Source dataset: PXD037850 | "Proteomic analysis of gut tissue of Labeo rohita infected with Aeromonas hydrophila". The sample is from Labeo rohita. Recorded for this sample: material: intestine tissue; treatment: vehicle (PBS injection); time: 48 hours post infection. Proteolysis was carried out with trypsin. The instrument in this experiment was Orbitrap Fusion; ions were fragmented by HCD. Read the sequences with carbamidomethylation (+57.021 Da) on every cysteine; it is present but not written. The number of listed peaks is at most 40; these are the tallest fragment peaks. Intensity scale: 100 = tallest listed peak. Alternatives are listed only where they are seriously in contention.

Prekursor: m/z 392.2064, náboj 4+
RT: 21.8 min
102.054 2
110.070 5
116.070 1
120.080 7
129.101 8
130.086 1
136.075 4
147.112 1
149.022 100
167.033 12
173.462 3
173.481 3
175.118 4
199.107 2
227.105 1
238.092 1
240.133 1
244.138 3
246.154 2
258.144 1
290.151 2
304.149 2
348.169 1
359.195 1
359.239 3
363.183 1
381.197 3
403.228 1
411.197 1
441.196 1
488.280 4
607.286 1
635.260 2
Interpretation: SRHPEVDEKELAR, 99%
Molecular formula: C65H108N22O23
Theoretical neutral mass: 1564.7958 Da
Mass error: +0.5 ppm
Protein's organism: Labeo rohita
Measured neutral mass: 1564.796 Da
Peaks accounted for:
175.118	y1 +R
246.154	y2 +A
359.239	y3 +L
488.280	y4 +E
244.138	b2 +SR
381.197	b3 +H
607.286	b5 +PE
304.149	b5++
411.197	b7++ +VD
363.183	b3-H2O
102.054	immonium E
110.070	immonium H